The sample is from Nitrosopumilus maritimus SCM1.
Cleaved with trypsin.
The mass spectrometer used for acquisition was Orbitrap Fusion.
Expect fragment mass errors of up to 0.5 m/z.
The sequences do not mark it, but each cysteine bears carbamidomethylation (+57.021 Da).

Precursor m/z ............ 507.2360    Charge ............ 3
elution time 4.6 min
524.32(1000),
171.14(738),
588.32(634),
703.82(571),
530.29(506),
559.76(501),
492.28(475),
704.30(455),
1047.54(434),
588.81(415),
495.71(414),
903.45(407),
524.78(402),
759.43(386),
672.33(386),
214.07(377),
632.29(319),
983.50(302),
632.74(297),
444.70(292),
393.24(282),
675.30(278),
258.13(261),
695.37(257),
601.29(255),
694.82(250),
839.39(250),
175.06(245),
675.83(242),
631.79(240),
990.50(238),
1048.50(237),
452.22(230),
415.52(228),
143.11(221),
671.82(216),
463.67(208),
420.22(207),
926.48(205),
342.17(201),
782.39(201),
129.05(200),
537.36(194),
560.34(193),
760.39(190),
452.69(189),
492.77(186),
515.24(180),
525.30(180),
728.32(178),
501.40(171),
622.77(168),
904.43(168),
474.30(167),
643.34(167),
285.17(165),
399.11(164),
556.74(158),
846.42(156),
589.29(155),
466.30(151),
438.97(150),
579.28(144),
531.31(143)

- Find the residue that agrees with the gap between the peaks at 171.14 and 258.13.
  For a gap of 86.99, the match is serine (S), with residue mass 87.03.

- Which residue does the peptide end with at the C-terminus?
  Arginine (R)

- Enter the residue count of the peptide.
  A total of 17 residues.

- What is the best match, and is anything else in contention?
  * IGSSGAGSGSGTAHAM(ox)R - 99%

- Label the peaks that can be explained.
  175.06 → y1
393.24 → y3
601.29 → y5
759.43 → y7
846.42 → y8
903.45 → y9
452.22 → y9(2+)
1047.54 → y11
524.32 → y11(2+)
559.76 → y12(2+)
588.32 → y13(2+)
631.79 → y14(2+)
675.30 → y15(2+)
703.82 → y16(2+)
171.14 → b2
258.13 → b3
143.11 → a2
495.71 → y10(2+) or b13(2+)
530.29 → y4 or b7
990.50 → y10 or b13
501.40 → prec-H2O(3+)
760.39 → y7 M+1
904.43 → y9 M+1
1048.50 → y11 M+1

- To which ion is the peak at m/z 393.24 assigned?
  m/z 393.24 = y3; the last 3 residues (AMR), charge 1+.

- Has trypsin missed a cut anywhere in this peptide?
  Zero missed sites.

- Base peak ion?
  That's y11(2+) at m/z 524.32, in other words the last 11 residues (GSGSGTAHAMR), charge 2+.

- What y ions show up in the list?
  y1, y3, y5, y7, y8, y9, y11, y12, y13, y14, y15 and y16.